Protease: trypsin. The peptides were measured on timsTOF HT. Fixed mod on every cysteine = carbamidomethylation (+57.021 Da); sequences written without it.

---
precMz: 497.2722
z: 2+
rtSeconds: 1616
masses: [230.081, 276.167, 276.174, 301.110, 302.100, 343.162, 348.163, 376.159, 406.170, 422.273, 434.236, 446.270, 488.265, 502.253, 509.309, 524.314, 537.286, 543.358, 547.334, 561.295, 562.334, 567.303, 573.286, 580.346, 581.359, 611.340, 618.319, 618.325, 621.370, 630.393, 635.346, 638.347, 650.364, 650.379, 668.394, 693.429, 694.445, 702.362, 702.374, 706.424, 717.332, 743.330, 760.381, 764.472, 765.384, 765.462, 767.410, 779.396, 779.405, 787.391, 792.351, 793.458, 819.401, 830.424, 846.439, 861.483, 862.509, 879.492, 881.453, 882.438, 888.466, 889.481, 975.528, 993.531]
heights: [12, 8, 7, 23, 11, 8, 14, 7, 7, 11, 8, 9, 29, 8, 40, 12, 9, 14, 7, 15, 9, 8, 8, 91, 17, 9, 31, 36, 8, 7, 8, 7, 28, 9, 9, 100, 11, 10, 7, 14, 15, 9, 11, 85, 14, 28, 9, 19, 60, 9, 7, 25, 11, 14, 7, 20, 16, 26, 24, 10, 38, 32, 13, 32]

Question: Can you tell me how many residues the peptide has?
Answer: The peptide is 9 residues long.

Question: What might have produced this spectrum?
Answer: NDAIASFKK, probability 99%

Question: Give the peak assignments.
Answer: y6 693.429 | y5 580.346 | y7 764.472 | y4 509.309 | parent 993.531 | parent-H2O²⁺ 488.265 | y8 879.492 | b3 301.110 | y8-H2O 861.483 | b2 230.081 | y3 422.273 | y5-H2O 562.334 | int ASFK 434.236

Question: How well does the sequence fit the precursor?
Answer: Error +0.8 ppm vs. calculated m/z 497.2718.

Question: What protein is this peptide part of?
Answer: Uncharacterized protein (D1632_11715, A0A3M7L8K2), residues 230 to 238 (shared; other genes: 1).

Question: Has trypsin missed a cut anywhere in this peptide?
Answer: The count is 1, after K8.

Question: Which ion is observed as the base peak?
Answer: That peak, m/z 693.429, is y6: the last 6 residues (IASFKK), charge 1+.